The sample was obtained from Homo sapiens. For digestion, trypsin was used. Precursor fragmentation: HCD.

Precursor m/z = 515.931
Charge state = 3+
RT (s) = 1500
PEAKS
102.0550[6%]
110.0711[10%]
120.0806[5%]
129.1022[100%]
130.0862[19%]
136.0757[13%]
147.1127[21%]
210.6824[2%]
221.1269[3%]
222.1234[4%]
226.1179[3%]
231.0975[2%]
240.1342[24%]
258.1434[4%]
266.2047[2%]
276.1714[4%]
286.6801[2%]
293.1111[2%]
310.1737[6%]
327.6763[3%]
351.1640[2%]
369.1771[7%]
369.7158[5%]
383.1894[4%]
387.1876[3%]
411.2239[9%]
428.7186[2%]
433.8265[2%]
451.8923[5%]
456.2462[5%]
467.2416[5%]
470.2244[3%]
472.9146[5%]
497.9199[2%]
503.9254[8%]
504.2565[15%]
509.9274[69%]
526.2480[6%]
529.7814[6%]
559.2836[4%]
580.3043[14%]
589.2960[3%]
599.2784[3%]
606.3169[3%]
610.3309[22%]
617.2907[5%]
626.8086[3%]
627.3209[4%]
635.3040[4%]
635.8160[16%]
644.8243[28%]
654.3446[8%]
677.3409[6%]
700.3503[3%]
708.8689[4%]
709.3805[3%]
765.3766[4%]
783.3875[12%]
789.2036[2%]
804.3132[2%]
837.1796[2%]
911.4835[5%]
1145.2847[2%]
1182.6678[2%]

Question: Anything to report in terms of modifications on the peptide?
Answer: No modifications to list.

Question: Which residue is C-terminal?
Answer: K = lysine.

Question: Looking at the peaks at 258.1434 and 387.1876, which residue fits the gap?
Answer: A residue mass of 129.0426, that of glutamate (E), matches the observed gap of 129.0442.

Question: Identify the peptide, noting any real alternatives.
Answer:
1) EKETFKEKDTYK - 0.99

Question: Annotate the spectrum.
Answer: y1 = 147.11 | y2 = 310.17 | y3 = 411.22 | y4 = 526.25 | y5 = 654.34 | y5²⁺ = 327.68 | y6 = 783.39 | y7 = 911.48 | y7²⁺ = 456.25 | y8²⁺ = 529.78 | y9²⁺ = 580.30 | y10²⁺ = 644.82 | y11²⁺ = 708.87 | y11³⁺ = 472.91 | b2 = 258.14 | b3 = 387.19 | b5 = 635.30 | y1-H2O = 129.10 | y1-NH3 = 130.09 | y6-H2O = 765.38 | y6-H2O²⁺ = 383.19 | y10-H2O²⁺ = 635.82 | b2-H2O = 240.13 | b3-H2O = 369.18 | b4-H2O = 470.22 | b5-H2O = 617.29 | b9-H2O²⁺ = 559.28 | a1 = 102.06 | parent-H2O³⁺ = 509.93 | internal ET = 231.10 | internal FK = 276.17 | Imm-F = 120.08 | Imm-Y = 136.08